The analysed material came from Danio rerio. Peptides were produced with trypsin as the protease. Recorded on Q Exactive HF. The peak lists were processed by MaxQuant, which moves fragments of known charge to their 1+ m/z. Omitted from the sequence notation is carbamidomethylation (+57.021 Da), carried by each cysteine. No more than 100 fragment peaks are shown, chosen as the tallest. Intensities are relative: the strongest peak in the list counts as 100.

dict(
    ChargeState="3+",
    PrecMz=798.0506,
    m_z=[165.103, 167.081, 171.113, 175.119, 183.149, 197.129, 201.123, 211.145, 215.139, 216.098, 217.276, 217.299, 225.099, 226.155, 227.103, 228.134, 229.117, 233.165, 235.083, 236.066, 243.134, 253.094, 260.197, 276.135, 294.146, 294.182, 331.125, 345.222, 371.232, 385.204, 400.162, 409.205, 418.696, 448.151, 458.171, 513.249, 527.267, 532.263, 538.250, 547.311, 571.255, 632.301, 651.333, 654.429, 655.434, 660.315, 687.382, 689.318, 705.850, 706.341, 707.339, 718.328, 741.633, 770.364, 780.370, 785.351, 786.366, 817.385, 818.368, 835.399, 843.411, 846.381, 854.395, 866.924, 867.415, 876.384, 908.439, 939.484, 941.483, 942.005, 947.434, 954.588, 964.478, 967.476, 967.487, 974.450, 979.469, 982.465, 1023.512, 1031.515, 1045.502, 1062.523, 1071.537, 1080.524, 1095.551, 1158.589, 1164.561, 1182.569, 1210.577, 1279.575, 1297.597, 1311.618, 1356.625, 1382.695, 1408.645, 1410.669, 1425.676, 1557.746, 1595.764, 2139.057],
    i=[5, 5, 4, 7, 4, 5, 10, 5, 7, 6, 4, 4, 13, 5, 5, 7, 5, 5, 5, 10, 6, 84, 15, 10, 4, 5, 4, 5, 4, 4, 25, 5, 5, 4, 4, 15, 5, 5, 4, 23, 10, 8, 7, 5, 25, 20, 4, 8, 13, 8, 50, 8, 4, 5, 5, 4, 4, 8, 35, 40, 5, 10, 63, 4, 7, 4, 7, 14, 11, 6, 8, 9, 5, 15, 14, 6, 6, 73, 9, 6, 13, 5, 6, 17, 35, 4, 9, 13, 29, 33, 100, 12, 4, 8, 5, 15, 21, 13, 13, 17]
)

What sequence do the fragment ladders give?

Since the precursor at m/z 798.0506 has charge 3+, its neutral mass is 2391.130 Da.

y ladder (C-terminus first), start = water + proton (19.018):
y2 260.197: +241.179 = maybe K + L/I; order not shown
y(n) 547.311: +287.114 = maybe T + W; order not shown
y(n) 707.339: +160.028 = C(+57.02)
y(n) 835.399: +128.060 = Q
y(n) 982.465: +147.066 = F
y(n) 1095.551: +113.086 = L/I
y(n) 1210.577: +115.026 = D
y(n) 1311.618: +101.041 = T
y(n) 1425.676: +114.058 = N
y(n) 1595.764: +170.088 = maybe A + V, or G + L/I; order not shown
Difference between MH+ and the last y ion: 796.37 = a gap (residues unknown)

b ladder from the N-terminus, baseline proton = 1.007:
b2 253.094: +252.087 = maybe D + H; order not shown
b3 400.162: +147.068 = F
b4 513.249: +113.087 = L/I
b5 660.315: +147.066 = F
b7 854.395: +194.080 = maybe G + H; order not shown
b8 967.476: +113.081 = L/I
b10 1182.569: +215.093 = maybe N + T, or Q + S; order not shown
b11 1297.597: +115.028 = D
b12 1410.669: +113.072 = L/I
b13 1557.746: +147.077 = F

Between the cleavages of b 660.315 and y 1595.764, by the precursor mass: 137.07 = H
Between the cleavages of b 854.395 and y 1595.764, by the precursor mass: 57.01 = G

Together the steps give [252.087 Da]FLFHGLNTDLFQC[287.114 Da][241.179 Da], with each open stretch written as its mass. Any L could be I.

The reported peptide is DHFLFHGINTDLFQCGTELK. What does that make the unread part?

- DH: calculated 252.086, observed 252.087
- GTE: calculated 287.112, observed 287.114
- LK: calculated 241.179, observed 241.179
The whole peptide comes to 2391.132 Da, against 2391.130 measured.

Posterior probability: 99%
Ions assigned:
* 260.197 = y2 +LK
* 547.311 = y5 +GTE
* 707.339 = y6 +C
* 835.399 = y7 +Q
* 982.465 = y8 +F
* 1095.551 = y9 +L
* 1210.577 = y10 +D
* 1311.618 = y11 +T
* 1425.676 = y12 +N
* 1595.764 = y14 +GI
* 866.924 = y15++ +H
* 253.094 = b2 +DH
* 400.162 = b3 +F
* 513.249 = b4 +L
* 660.315 = b5 +F
* 854.395 = b7 +HG
* 967.476 = b8 +I
* 1182.569 = b10 +NT
* 1297.597 = b11 +D
* 1410.669 = b12 +L
* 705.850 = b12++
* 1557.746 = b13 +F
* 843.411 = b14++ +Q
* 371.232 = y3-H2O
* 817.385 = y7-H2O
* 818.368 = y7-NH3
* 1408.645 = y12-NH3
* 235.083 = b2-H2O
* 418.696 = b7-H2O++
* 532.263 = b9-H2O++
* 1164.561 = b10-H2O
* 1279.575 = b11-H2O
* 770.364 = b13-H2O++
* 225.099 = a2
* 939.484 = a8
* 1382.695 = a12
* 171.113 = int GI
* 201.123 = int DL-CO
* 215.139 = int EL-CO
* 216.098 = int NT
* 228.134 = int IN
* 229.117 = int DL
* 243.134 = int EL
* 276.135 = int FQ
* 331.125 = int NTD
* 448.151 = int CGTE